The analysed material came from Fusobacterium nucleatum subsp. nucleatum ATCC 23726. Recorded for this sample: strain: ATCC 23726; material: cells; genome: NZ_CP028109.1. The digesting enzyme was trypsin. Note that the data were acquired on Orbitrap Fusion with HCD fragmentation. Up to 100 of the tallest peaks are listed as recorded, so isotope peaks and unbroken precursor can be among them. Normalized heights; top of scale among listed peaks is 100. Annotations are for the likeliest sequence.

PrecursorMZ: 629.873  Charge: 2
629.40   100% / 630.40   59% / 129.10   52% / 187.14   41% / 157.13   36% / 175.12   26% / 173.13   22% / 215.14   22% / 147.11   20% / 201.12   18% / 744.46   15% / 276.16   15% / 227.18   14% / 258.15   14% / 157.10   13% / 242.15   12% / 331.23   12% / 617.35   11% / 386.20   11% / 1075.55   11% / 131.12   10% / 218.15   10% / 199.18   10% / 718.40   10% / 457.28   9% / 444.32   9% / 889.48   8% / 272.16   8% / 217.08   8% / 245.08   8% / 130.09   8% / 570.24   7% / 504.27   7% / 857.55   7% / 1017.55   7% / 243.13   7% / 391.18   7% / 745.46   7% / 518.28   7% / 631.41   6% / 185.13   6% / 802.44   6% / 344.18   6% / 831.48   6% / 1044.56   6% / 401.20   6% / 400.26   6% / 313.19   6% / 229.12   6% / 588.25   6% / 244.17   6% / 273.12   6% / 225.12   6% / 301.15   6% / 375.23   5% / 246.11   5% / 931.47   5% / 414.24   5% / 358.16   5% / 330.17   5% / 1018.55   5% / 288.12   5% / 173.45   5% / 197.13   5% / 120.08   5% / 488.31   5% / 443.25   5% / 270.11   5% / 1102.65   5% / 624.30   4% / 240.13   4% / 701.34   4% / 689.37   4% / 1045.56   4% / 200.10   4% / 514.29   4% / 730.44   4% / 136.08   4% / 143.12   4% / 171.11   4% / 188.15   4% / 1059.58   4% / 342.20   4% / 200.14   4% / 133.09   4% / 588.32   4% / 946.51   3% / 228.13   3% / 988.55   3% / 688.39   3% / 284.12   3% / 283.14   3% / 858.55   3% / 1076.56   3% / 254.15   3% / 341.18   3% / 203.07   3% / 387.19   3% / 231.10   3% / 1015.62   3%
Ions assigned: 129.10 = a2, 130.09 = y1-NH3, 147.11 = y1, 157.10 = b2, 200.14 = y2-H2O, 201.12 = y2-NH3, 218.15 = y2, 246.11 = internal SGT, 254.15 = internal GTI-H2O, 272.16 = internal GTI, 283.14 = b4-H2O, 301.15 = b4, 331.23 = y3, 386.20 = internal GTIN, 414.24 = internal INSV, 444.32 = y4, 744.46 = y7, 745.46 = y7 iso1, 857.55 = y8, 858.55 = y8 iso1, 1015.62 = y10, 1102.65 = y11
Best candidate: GVSGTINSVILAK
P(correct): 99%
Modified residues: none
Chemical formula: C55H99N15O18
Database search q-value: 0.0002
Protein: Mg chelatase-like protein (comM, D5RF98)
Residues: 119-131
Protein's organism: Fusobacterium nucleatum
Neutral mass: 1257.731 Da
Order not fixed by the main ion series: G1-V2, N7-V9
Apparently also in the isolation window: IQASEILLDEK (2+, m/z 629.85): 242.15 = b2, 276.16 = y2, 313.19 = b3, 391.18 = y3, 504.27 = y4, 617.35 = y5, 730.44 = y6, 946.51 = y8, 1017.55 = y9